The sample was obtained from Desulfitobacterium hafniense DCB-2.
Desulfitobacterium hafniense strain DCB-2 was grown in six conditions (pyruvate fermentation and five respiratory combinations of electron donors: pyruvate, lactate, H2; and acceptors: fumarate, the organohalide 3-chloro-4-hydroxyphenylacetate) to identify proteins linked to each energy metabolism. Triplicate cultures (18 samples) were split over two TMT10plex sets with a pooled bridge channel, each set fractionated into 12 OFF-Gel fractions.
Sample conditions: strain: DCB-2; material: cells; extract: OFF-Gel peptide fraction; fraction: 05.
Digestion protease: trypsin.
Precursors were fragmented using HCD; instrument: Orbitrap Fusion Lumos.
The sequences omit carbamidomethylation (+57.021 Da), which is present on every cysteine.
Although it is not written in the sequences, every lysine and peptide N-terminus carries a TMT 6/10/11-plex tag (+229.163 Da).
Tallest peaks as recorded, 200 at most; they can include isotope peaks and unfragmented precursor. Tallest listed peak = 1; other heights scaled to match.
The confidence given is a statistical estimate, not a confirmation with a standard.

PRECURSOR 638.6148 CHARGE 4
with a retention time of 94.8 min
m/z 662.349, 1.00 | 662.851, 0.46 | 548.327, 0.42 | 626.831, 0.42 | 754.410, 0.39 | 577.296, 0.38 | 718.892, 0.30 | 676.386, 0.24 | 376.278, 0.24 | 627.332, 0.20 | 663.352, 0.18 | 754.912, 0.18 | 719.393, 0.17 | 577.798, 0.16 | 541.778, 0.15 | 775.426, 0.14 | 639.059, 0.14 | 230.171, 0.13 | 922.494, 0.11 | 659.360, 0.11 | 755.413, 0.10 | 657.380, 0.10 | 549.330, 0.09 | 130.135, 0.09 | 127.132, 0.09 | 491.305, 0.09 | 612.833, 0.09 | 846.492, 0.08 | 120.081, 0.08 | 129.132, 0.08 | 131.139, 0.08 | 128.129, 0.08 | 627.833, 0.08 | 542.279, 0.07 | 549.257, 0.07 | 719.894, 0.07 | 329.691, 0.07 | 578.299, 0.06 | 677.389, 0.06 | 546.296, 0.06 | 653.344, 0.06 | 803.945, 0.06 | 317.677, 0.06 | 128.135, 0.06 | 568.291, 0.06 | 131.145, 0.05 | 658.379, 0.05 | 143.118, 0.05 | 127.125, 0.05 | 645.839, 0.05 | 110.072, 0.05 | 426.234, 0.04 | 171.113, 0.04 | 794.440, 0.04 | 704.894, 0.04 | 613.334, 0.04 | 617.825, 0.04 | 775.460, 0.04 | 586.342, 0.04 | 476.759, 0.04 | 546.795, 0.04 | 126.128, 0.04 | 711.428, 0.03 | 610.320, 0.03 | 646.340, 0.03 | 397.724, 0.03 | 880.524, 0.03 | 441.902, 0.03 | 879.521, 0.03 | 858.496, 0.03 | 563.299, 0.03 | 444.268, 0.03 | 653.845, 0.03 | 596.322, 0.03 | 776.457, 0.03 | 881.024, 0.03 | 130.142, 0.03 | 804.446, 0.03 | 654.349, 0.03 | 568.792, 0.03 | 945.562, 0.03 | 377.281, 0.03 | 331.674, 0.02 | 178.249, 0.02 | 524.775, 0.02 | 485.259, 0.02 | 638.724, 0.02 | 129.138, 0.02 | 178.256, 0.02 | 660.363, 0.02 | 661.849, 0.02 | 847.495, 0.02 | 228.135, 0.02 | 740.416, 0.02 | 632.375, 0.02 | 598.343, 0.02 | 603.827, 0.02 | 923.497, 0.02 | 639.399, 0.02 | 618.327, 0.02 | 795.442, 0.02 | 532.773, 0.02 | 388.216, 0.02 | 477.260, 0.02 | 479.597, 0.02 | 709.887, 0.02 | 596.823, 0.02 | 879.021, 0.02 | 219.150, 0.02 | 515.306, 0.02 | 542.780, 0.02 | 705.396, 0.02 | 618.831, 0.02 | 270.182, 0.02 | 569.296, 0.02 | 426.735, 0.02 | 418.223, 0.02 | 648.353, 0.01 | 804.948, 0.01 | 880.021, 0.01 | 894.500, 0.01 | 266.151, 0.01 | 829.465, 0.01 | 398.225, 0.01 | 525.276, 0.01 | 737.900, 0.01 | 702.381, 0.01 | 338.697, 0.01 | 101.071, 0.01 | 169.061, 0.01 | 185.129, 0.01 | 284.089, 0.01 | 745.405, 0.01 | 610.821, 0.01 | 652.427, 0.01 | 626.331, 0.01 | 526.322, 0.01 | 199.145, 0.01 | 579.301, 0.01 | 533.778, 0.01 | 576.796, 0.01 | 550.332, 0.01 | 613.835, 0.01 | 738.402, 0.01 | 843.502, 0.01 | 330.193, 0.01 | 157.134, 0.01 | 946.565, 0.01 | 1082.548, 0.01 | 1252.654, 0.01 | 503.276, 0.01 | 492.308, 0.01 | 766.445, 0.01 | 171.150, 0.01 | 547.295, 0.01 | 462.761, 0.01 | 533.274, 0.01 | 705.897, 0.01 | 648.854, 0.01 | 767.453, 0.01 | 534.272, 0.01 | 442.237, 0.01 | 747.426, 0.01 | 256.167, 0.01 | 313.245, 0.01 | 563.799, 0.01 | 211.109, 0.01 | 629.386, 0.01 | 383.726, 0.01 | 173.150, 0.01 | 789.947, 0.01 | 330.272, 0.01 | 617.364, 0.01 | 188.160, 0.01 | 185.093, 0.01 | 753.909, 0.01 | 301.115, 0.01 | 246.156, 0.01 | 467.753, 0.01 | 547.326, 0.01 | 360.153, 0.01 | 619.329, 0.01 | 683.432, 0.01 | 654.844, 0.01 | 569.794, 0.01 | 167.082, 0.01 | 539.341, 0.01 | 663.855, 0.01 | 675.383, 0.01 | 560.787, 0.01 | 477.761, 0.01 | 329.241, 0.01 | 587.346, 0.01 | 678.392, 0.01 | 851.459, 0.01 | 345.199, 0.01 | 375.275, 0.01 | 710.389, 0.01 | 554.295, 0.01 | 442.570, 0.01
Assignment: none found